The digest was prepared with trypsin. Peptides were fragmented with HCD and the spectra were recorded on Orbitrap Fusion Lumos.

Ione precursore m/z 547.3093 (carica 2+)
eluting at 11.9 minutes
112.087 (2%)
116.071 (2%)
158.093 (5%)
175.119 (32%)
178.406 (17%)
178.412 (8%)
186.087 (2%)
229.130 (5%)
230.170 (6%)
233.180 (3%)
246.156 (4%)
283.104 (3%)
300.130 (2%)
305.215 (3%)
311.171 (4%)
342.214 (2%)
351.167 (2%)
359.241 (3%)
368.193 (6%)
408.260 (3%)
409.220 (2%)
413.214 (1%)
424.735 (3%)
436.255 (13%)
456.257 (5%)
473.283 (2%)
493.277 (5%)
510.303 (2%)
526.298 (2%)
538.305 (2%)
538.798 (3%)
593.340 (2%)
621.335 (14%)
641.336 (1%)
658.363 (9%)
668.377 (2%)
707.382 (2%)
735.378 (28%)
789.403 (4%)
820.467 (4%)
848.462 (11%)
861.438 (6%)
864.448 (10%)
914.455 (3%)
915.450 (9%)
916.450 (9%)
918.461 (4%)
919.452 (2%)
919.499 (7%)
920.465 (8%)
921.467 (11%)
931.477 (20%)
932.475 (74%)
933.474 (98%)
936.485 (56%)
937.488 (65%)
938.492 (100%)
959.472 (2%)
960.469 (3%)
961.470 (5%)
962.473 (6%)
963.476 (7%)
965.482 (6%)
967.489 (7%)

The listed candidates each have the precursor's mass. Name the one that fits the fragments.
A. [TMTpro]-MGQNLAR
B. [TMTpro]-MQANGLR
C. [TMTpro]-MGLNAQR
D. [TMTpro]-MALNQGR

Answer: A

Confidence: near certain, 99%
Fragment ions: 175.119 y1 | 735.378 b4 | 621.335 b3 | 436.255 b1 | 848.462 b5 | 658.363 y6 | 919.499 b6 | 158.093 y1-NH3 | 456.257 y4-NH3 | 229.130 y2-NH3 | 493.277 b2 | 246.156 y2 | 820.467 a5 | 359.241 y3 | 538.798 parent-NH3^2+ | 408.260 a1 | 305.215 tag ion | 300.130 internal-GQN | 538.305 parent-H2O^2+ | 707.382 a4 | 593.340 a3 | 473.283 y4 | 342.214 y3-NH3 | 112.087 imm R-NH3 | 641.336 y6-NH3 | 413.214 internal-GQNL